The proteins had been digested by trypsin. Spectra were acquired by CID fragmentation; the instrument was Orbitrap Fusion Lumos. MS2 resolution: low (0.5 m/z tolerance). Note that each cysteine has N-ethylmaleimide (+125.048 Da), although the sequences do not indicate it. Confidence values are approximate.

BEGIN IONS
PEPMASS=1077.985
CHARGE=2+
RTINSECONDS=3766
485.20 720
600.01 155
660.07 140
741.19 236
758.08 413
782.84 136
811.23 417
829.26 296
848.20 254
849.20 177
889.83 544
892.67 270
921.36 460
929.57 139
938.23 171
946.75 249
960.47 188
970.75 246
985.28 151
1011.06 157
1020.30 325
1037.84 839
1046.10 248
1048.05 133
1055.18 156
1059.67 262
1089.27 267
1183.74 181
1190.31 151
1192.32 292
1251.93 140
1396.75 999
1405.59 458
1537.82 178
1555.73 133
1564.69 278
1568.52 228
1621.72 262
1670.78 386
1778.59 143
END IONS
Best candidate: DFNPIYSQTEWNHAYNR
Probability correct: 99%
Other contenders: none
Modified residues: none; Elemental formula: C97H131N27O30; Monoisotopic mass: 2153.9555 Da; Observed mass: 2153.955 Da; Order not shown by the fragments: P4-I5, S7-Q8, W11-R17
Explained peaks: 660.07 [y5 or y10^2]; 889.83 [y14^2]; 946.75 [y15^2]; 960.47 [y7]; 1020.30 [y16^2]; 1089.27 [y8]; 1190.31 [y9]; 1405.59 [y11]; 1568.52 [y12]; 1778.59 [y14]